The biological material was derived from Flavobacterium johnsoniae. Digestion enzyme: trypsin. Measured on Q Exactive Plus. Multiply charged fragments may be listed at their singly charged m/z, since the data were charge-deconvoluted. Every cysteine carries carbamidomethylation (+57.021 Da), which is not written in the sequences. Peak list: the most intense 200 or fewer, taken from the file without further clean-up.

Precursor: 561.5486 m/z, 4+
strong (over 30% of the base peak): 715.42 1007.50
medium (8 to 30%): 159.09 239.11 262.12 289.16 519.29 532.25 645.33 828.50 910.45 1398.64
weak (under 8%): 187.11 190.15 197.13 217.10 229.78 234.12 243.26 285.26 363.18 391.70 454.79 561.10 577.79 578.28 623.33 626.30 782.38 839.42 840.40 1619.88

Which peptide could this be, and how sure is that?
KYNIPVIFNFPAGHIQDNR
Conf.: confident

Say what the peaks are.
197.13: int(PV)
234.12: int(FN-28)
262.12: int(FN)
289.16: y2
363.18: int(PAGH)
391.70: y6(2+)
519.29: b4
532.25: y4
577.79: y10(2+)
626.30: y11-17(2+)
645.33: y5
715.42: b6
828.50: b7
839.42: y7
910.45: y8
1007.50: y9
1398.64: y12-17